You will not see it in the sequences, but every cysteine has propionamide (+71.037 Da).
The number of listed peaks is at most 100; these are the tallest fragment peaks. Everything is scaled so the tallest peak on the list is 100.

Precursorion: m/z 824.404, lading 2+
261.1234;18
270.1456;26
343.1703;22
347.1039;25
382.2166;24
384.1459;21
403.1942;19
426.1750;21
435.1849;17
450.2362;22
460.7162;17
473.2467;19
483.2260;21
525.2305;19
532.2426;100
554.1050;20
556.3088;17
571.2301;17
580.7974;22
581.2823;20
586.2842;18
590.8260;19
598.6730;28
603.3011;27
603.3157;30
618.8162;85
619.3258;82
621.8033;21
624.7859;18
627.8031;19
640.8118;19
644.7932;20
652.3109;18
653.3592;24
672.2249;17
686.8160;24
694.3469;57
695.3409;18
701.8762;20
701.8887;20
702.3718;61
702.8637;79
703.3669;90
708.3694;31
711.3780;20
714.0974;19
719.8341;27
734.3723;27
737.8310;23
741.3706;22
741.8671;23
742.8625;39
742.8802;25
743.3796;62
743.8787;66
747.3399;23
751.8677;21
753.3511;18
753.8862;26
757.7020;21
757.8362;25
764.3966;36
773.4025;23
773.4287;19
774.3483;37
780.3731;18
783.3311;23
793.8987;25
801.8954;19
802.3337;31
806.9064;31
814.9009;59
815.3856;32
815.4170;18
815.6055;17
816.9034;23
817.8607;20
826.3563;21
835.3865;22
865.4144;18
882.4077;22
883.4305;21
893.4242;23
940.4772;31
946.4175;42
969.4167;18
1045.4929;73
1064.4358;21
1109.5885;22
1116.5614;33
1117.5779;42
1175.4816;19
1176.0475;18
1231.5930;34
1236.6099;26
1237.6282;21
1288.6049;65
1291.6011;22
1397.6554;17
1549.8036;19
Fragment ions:
261.1234,b2
532.2426,b5
586.2842,y5-NH3
603.3157,y5
694.3469,y13 2+
702.3718,y6
742.8625,y14 2+
773.4025,y7
774.3483,b7
815.3856,prec-H2O 2+
946.4175,b9
1045.4929,b10
1116.5614,y10
1231.5930,y11
1288.6049,b12
Sequences that fit:
1) YPVGN[Deamidated]NQTAVQDNVK [0.99]
Mods: deamidation on N5; Theoretical neutral mass: 1646.7900 Da; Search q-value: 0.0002; Protein match: Aquaporin-1 (AQP1, P29972); Location: 37-51; Species: Homo sapiens; Measured neutral mass: 1646.793 Da; Residues the ladder does not order: V3-G4, N6-Q7, Q11-D12, N13-K15

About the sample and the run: Sample from Homo sapiens. Experimental condition: material: cerebral cortex; clinical group: chronic traumatic encephalopathy; extract: sarkosyl-insoluble fraction. enzyme=trypsin. Source instrument: timsTOF Pro.